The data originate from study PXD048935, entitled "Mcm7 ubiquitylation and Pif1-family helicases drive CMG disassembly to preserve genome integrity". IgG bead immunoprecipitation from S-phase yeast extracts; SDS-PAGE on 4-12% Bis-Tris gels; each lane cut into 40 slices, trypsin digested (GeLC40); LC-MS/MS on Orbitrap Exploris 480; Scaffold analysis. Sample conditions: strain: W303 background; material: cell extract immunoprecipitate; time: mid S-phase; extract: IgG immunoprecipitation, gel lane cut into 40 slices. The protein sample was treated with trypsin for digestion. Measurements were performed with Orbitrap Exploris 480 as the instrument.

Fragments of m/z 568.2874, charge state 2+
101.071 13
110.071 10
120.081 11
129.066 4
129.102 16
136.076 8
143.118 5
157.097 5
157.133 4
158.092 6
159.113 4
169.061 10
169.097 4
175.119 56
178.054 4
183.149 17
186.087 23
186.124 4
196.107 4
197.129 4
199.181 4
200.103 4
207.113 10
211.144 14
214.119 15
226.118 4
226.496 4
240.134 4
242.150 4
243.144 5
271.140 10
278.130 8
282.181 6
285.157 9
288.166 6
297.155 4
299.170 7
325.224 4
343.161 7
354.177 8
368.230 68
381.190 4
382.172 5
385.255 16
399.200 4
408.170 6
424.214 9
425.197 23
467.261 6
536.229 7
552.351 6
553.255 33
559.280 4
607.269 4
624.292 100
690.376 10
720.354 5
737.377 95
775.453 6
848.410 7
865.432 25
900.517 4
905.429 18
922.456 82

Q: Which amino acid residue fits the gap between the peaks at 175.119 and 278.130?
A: The distance between the peaks is 103.011, which fits the residue mass of cysteine (C), 103.009.

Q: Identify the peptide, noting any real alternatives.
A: GGVGQLAQFCR
Match confidence: high
Next best: nothing close

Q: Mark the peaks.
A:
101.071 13 Q immonium
110.071 10 ?
120.081 11 F immonium
129.066 4 ?
129.102 16 int(GV-CO)
136.076 8 ?
143.118 5 ?
157.097 5 int(GV)
157.133 4 ?
158.092 6 y_1-NH3
159.113 4 ?
169.061 10 ?
169.097 4 ?
175.119 56 y_1
178.054 4 ?
183.149 17 ?
186.087 23 int(GQ)
186.124 4 a_3
196.107 4 b_3-H2O
197.129 4 ?
199.181 4 ?
200.103 4 int(AQ)
207.113 10 ?
211.144 14 ?
214.119 15 b_3
226.118 4 ?
226.496 4 ?
240.134 4 ?
242.150 4 int(QL)
243.144 5 a_4
271.140 10 b_4
278.130 8 y_2
282.181 6 ?
285.157 9 int(VGQ)
288.166 6 ?
297.155 4 ?
299.170 7 int(GQL)
325.224 4 ?
343.161 7 ?
354.177 8 ?
368.230 68 ?
381.190 4 b_5-H2O
382.172 5 b_5-NH3
385.255 16 ?
399.200 4 b_5
408.170 6 y_3-NH3
424.214 9 ?
425.197 23 y_3
467.261 6 ?
536.229 7 y_4-NH3
552.351 6 ?
553.255 33 y_4
559.280 4 prec-H2O++
607.269 4 y_5-NH3
624.292 100 y_5
690.376 10 ?
720.354 5 y_6-NH3
737.377 95 y_6
775.453 6 ?
848.410 7 y_7-NH3
865.432 25 y_7
900.517 4 ?
905.429 18 y_8-NH3
922.456 82 y_8

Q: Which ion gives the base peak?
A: m/z 624.292 = y_5; the last 5 residues (AQFCR), charge 1+.

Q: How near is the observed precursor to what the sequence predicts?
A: theoretical_mz=568.2875; error=-0.1 ppm.

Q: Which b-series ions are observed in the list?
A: b3, b4 and b5.

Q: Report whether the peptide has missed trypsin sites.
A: No.